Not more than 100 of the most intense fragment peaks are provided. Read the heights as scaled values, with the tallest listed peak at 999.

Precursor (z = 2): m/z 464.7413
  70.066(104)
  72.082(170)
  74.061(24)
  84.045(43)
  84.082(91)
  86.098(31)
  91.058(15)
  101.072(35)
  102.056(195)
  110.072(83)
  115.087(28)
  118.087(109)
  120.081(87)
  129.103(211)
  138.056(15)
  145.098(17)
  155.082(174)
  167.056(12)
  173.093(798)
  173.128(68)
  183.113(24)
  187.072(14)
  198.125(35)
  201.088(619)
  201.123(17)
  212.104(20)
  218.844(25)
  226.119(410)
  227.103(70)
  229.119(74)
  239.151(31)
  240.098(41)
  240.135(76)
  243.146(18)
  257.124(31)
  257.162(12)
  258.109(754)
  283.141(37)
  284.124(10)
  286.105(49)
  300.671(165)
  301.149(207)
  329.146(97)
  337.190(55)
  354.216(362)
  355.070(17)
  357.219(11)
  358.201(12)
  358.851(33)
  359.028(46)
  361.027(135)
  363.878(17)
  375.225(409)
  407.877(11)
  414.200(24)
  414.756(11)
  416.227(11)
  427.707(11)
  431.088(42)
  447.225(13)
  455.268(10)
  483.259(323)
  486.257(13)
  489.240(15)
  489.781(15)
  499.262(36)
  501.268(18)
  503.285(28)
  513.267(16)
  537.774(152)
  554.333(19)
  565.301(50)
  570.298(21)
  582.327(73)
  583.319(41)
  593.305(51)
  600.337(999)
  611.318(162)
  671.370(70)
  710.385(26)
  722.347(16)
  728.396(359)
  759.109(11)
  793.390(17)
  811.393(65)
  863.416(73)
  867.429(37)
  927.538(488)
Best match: AEGAPQKEV
Est. probability: 99%
PTMs: none | Molecular formula: C39H65N11O15 | Calculated monoisotopic mass: 927.4662 Da | Share of listed intensity explained: 70% | Cleavages seen: 6 of 8 | Taxon: Homo sapiens | Measured neutral mass: 927.468 Da | Residues whose order the peaks leave open: A1-E2, K7-E8
Fragment annotation:
- 118.09: y1
- 375.23: y3
- 503.29: y4
- 600.34: y5
- 300.67: y5++
- 671.37: y6
- 728.40: y7
- 201.09: b2
- 258.11: b3
- 329.15: b4
- 811.39: b8
- 229.12: y2-H2O
- 358.20: y3-NH3
- 486.26: y4-NH3
- 582.33: y5-H2O
- 710.39: y7-H2O
- 240.10: b3-H2O
- 793.39: b8-H2O
- 173.09: a2
- 301.15: a4
- 187.07: int(EG)
- 198.13: int(PQ-CO)
- 226.12: int(PQ)
- 257.16: int(QK)
- 354.22: int(PQK)
- 483.26: int(PQKE)
- 70.07: immonium P
- 72.08: immonium V
- 84.05: immonium E-H2O
- 84.08: immonium K-NH3
- 101.07: immonium Q
- 102.06: immonium E

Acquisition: Source organism: Homo sapiens. Sample details: extract: MHC class I immunoprecipitated peptides. Data were acquired on peptides that had not been treated with a protease. The mass spectrometer used for acquisition was orbitrap.